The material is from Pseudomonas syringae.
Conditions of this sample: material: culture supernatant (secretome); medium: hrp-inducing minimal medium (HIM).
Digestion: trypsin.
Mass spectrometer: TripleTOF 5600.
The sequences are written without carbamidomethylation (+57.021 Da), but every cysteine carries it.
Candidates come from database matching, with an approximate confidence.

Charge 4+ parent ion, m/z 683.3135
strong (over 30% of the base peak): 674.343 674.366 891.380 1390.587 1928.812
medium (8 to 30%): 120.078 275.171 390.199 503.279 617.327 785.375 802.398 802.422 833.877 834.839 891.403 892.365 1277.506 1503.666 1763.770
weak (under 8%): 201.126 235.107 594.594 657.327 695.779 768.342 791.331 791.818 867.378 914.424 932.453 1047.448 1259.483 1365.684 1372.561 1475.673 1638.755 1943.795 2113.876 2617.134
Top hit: ISGEEDRYSHTDLYDFQGNIDGAK
Match confidence: secure
Modified residues: none
Monoisotopic mass: 2729.2205 Da
Matched intensity: 72%
Source protein: Iron uptake system component EfeM (efeM, Q4ZR20)
Location: 185-208
Organism: Pseudomonas syringae
Neutral mass: 2729.225 Da
Order not shown by the fragments: G3-D12, G22-K24
Assignments:
- Imm-F, 120.08
- b2, 201.13
- y3, 275.17
- y4, 390.20
- y5, 503.28
- b15(3+), 594.59
- y6, 617.33
- y7-17, 657.33
- y7, 674.34
- y8-17, 785.38
- y8, 802.40
- b14(2+), 833.88
- b15(2+), 891.38
- y9-17, 932.45
- b12-18, 1372.56
- b12, 1390.59
- a13, 1475.67
- b13, 1503.67
- b15-18, 1763.77
- b16, 1928.81
- b18, 2113.88
- y23, 2617.13